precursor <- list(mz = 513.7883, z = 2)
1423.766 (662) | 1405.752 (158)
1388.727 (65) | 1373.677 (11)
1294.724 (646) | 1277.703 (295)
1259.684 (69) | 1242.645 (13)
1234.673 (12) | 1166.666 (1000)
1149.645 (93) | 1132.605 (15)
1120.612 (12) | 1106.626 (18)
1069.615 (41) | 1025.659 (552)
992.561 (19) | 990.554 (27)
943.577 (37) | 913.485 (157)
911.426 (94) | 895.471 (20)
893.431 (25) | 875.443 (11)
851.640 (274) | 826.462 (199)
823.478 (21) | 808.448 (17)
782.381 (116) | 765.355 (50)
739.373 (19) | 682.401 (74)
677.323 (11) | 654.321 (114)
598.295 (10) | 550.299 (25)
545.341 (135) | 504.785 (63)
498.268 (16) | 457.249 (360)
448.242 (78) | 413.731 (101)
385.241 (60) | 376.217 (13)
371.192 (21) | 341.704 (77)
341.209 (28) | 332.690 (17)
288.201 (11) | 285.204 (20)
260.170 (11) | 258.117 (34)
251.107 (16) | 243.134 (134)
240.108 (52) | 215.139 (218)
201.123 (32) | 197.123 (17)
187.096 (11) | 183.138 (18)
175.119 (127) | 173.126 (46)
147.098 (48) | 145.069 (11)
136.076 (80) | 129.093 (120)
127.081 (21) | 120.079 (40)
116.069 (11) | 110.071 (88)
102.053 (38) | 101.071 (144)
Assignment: ISGSHSGLIR
Assignment confidence: very high
Also possible: none in contention
Molecular formula: C43H75N15O14
Intensity explained: 22%
What each peak is: 110.071 -> imm. H; 173.126 -> a2; 175.119 -> y1; 201.123 -> b2; 288.201 -> y2; 341.704 -> y6++; 376.217 -> y7-H2O++; 413.731 -> y8++; 448.242 -> y9-H2O++; 457.249 -> y9++; 504.785 -> precursor-H2O++; 545.341 -> y5; 682.401 -> y6; 739.373 -> b8; 808.448 -> y8-H2O; 826.462 -> y8; 895.471 -> y9-H2O; 913.485 -> y9

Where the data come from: Cleaved with trypsin.